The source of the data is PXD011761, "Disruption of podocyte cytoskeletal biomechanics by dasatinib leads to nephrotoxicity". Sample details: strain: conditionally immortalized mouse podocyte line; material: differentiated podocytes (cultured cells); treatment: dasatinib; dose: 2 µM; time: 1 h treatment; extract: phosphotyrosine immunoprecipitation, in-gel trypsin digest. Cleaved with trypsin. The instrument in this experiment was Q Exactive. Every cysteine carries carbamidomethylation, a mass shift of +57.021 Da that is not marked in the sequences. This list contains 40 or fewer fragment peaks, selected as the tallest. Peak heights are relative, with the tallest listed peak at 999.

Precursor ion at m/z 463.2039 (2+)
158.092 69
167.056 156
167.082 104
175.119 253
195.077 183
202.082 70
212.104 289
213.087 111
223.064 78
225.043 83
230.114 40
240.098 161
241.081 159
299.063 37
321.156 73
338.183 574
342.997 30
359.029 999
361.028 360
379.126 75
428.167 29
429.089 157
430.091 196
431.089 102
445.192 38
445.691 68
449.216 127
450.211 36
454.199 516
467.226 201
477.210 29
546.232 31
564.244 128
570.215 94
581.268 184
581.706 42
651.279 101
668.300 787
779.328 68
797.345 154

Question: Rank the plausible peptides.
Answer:
1. QESNEYR 99%

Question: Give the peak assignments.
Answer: 158.092: y_1-NH3, 175.119: y_1, 202.082: SN internal, 230.114: a_2, 240.098: b_2-H2O, 241.081: b_2-NH3, 321.156: y_2-NH3, 338.183: y_2, 449.216: y_3-H2O, 454.199: prec-H2O 2+, 467.226: y_3, 564.244: y_4-NH3, 570.215: b_5-H2O, 581.268: y_4, 651.279: y_5-NH3, 668.300: y_5, 779.328: y_6-H2O, 797.345: y_6